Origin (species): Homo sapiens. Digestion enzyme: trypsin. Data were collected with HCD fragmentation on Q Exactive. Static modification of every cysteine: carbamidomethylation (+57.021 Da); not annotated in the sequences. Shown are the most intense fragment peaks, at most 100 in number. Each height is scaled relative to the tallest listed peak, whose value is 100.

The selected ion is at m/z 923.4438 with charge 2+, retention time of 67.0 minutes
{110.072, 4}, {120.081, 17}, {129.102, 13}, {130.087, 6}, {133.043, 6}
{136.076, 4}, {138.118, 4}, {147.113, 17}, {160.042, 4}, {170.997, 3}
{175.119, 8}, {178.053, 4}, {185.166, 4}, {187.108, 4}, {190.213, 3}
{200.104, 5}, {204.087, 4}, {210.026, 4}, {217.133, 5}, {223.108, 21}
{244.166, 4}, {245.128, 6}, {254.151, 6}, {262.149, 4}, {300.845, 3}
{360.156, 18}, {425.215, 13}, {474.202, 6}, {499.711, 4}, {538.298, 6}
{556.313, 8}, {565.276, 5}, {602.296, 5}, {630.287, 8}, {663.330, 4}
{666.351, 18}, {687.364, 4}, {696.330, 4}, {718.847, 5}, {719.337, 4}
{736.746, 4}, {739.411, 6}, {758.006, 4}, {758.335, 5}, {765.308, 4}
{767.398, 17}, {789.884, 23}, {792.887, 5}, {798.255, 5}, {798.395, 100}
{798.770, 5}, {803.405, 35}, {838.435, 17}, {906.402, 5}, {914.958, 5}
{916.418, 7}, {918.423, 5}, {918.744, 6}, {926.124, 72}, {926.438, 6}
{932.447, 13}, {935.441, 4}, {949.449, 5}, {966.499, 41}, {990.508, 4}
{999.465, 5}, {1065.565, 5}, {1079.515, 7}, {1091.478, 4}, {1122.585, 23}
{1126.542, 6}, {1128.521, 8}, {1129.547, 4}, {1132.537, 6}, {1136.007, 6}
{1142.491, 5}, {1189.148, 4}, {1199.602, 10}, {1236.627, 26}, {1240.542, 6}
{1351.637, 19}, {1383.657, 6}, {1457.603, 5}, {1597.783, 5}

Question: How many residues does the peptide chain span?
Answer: It has 17 residues.

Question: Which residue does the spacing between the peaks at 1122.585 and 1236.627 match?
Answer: The gap equals 114.042 and corresponds to asparagine (N), which has a residue mass of 114.043.

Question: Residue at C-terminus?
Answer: R, arginine.

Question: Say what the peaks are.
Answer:
immonium F	120.08
immonium Y	136.08
y(1)	175.12
int QA	200.10
a(2)	223.11
y(2)-NH3	245.13
y(2)	262.15
int PFD	360.16
y(3)	425.22
y(4)	538.30
int PFDNGV	630.29
y(6)	666.35
y(7)	767.40
y(15)-NH3(2+)	789.88
y(15)(2+)	798.40
y(8)	838.44
y(9)	966.50
y(10)	1065.57
y(11)	1122.59
y(12)	1236.63
y(13)	1351.64

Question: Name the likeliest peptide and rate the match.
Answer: SYPFDNGVQATGALYSR 0.99

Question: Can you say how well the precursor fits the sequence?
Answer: The calculated m/z equals 923.4419; accordingly, the error equals +2.0 ppm.

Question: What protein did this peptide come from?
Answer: Carboxypeptidase M (CPM, P14384), residues 197 to 213.